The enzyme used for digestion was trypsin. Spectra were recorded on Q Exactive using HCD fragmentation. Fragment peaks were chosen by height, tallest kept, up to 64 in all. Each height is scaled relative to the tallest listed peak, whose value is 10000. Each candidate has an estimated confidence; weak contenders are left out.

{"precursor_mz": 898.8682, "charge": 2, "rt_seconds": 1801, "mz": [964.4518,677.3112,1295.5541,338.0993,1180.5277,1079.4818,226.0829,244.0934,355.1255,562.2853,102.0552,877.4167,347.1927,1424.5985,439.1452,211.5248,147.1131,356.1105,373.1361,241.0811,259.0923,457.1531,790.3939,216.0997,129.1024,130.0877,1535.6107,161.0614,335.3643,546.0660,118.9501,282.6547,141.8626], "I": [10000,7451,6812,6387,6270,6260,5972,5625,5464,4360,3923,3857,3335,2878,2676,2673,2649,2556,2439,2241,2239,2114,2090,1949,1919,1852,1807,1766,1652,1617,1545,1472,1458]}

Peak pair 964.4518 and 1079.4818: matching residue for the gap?
Observed 115.0300, residue mass 115.0269, matched to aspartate (D).

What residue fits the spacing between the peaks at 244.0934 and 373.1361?
Spacing 129.0427 -> glutamate (E), residue mass 129.0426.

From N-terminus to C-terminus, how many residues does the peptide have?
Length: 16 residues.

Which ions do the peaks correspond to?
- 147.11: y_1
- 347.19: y_3
- 562.29: y_5
- 677.31: y_6
- 790.39: y_7
- 877.42: y_8
- 964.45: y_9
- 1079.48: y_10
- 1180.53: y_11
- 1295.55: y_12
- 1424.60: y_13
- 244.09: b_2
- 373.14: b_3
- 129.10: y_1-H2O
- 130.09: y_1-NH3
- 1535.61: y_14-H2O
- 226.08: b_2-H2O
- 355.13: b_3-H2O
- 356.11: b_3-NH3
- 102.06: a_1
- 216.10: a_2
- 241.08: int. EE-H2O
- 259.09: int. EE

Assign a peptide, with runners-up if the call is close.
ENEEDTDSSIDNTAEK, probability 0.99

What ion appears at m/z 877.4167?
m/z 877.4167 is labelled y_8, which refers to the last 8 residues (SIDNTAEK), charge 1+.

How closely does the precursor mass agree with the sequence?
With a calculated m/z of 898.8689, the error comes to -0.7 ppm.

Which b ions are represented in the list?
b2 and b3.

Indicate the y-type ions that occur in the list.
y1, y3, y5, y6, y7, y8, y9, y10, y11, y12 and y13.